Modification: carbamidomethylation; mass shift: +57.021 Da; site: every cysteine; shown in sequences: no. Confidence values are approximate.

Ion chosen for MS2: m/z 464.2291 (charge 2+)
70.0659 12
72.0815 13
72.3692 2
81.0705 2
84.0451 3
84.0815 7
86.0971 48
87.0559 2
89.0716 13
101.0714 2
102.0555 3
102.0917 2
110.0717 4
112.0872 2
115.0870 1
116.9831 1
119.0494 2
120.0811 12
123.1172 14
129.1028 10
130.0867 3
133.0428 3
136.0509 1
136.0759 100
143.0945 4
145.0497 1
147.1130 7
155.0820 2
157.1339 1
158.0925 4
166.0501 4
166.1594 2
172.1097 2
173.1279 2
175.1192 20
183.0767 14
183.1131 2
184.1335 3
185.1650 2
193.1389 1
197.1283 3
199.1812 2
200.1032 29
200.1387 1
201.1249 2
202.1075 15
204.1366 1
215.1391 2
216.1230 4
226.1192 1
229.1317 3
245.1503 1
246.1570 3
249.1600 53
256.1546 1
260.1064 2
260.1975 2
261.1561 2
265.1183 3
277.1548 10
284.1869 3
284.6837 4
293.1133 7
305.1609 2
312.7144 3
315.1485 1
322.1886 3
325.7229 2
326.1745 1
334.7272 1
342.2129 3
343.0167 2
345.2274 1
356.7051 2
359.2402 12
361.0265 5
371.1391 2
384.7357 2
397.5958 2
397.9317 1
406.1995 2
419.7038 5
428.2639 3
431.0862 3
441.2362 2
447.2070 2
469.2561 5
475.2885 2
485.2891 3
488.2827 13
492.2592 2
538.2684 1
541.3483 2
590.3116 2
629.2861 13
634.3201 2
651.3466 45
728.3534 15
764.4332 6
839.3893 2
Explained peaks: y1+ +R 175.1192; y2+ +F 322.1886; y3+ +F 469.2561; y4+ +C 629.2861; y4++ 315.1485; y5+ +V 728.3534; b2+ +AQ 200.1032; y1-NH3+ 158.0925; y2-NH3+ 305.1609; y6-NH3+ 839.3893; b2-NH3+ 183.0767; a2+ 172.1097; imm V 72.0815; imm Q-NH3 84.0451; imm Q 101.0714; imm R-NH3 112.0872; imm F 120.0811; imm C(cam) 133.0428
Peptide: AQVCFFR (confidence 99%)
Mods: only the fixed ones | Chemical formula: C42H62N12O10S | Intensity explained: 22% | Bond coverage: 5 of 6 | Protein match: GOLD domain-containing protein (Esi_0149_0033, D7FKV3) | Protein positions: 30-36
Probably co-isolated: YLYEIAR (2+), giving y2+ 246.1570; b2+ 277.1548; y3+ 359.2402; y4+ 488.2827; y5+ 651.3466; y6+ 764.4332

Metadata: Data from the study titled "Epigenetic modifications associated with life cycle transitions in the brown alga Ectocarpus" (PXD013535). The sample under study is from Ectocarpus siliculosus. Sample details: strain: Ec32; material: histones from isolated nuclei; extract: acid-extracted histones, SDS-PAGE gel band, protease digest. Enzyme used for proteolysis: trypsin. Spectra were recorded on Q Exactive HF-X using HCD fragmentation.